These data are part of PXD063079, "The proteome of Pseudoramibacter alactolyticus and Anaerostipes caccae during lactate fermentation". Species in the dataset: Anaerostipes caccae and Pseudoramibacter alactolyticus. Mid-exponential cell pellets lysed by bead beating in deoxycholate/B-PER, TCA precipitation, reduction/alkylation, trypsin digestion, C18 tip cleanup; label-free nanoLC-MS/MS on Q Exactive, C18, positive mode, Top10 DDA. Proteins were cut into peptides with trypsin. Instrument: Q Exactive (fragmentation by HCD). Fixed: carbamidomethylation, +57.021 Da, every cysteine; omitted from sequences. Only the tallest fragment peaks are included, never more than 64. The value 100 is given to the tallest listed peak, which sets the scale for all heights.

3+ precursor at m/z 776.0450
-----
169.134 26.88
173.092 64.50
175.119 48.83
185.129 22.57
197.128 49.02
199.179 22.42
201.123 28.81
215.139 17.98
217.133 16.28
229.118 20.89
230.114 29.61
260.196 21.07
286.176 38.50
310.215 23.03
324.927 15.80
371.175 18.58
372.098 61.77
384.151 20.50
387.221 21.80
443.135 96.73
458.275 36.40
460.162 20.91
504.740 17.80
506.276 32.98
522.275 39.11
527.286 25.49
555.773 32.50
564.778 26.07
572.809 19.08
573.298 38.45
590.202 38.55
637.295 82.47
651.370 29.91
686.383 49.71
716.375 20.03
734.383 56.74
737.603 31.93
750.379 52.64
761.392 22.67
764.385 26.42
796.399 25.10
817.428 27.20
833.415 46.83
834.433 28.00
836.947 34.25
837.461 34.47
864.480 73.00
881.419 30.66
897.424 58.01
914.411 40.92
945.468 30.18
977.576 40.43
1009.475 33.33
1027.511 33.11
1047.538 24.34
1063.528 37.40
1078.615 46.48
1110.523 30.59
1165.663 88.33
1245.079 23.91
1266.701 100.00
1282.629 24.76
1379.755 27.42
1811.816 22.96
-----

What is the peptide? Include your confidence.
1. CNNAFKPVITATQMLDSM[Oxidation]IR [0.90]

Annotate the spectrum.
175.119 is y1, 372.098 is b3-NH3, 443.135 is b4-NH3, 460.162 is b4, 522.275 is y4, 555.773 is y9(2+), 564.778 is b10-NH3(2+), 573.298 is b10(2+), 590.202 is b5-NH3, 637.295 is y5, 686.383 is y6-CH4SO, 750.379 is y6, 796.399 is y14(2+), 881.419 is y7, 914.411 is b8-NH3, 1009.475 is y8, 1027.511 is b9-NH3, 1110.523 is y9, 1282.629 is y11
Further peaks fit a co-eluting peptide: TALTSTINVYDILK (2+, m/z 776.44): 173.092 is b2, 260.196 is y2, 286.176 is b3, 387.221 is b4, 651.370 is y5, 864.480 is y7, 1078.615 is y9